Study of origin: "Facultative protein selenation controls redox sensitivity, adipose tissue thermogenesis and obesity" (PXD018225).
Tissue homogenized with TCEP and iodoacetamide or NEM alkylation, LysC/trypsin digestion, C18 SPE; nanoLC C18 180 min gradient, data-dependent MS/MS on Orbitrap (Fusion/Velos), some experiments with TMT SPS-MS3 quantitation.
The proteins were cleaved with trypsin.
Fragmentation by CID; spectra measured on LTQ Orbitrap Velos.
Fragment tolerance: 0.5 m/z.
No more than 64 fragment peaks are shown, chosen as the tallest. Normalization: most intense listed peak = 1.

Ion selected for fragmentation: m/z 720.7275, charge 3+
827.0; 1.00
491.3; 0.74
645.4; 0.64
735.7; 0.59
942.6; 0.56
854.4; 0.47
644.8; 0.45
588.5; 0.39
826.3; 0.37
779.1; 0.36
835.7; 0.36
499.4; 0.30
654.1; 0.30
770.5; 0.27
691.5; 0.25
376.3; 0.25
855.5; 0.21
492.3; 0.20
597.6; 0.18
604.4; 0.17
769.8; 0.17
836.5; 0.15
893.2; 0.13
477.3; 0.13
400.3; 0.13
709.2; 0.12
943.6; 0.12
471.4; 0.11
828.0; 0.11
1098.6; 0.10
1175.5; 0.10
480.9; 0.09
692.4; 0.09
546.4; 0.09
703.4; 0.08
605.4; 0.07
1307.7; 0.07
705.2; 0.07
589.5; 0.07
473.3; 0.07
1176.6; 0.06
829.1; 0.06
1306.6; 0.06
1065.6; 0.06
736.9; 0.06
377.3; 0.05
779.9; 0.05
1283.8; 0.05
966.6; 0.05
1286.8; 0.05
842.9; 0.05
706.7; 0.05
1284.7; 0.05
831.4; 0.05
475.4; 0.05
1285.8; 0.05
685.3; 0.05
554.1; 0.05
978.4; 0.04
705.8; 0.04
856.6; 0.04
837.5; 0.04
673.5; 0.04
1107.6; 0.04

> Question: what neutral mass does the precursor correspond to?
The neutral mass is 2159.161 Da, from (m/z − 1.00728) × 3.

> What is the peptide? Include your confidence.
[TMT6plex]-QVDGTTFQSIYSLDK[TMT6plex]
Match probability: 99%

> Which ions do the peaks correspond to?
- y1, 376.3
- y2, 491.3
- y3, 604.4
- y4, 691.5
- y5, 854.4
- b6, 831.4
- b7, 978.4
- b9 2+, 597.6
- b10, 1306.6
- b10 2+, 654.1
- b11 2+, 735.7
- b12 2+, 779.1
- b13 2+, 835.7
- y2-H2O, 473.3
- y4-H2O, 673.5
- b7-H2O 2+, 480.9
- b9-H2O, 1175.5
- b9-H2O 2+, 588.5
- b10-H2O 2+, 644.8
- b12-H2O 2+, 769.8
- b13-H2O 2+, 826.3
- b14 2+ or y14-H2O 2+, 893.2
- y1 M+1, 377.3
- y2 M+1, 492.3
- y3 M+1, 605.4
- y4 M+1, 692.4
- y5 M+1, 855.5

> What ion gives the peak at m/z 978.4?
m/z: 978.4 | Ion: b7 | Description: the first 7 residues (QVDGTTF), charge 1+

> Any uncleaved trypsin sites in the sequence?
Zero missed sites.

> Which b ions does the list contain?
b6, b7, b9, b10, b11, b12 and b13.

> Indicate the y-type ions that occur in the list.
y1, y2, y3, y4 and y5.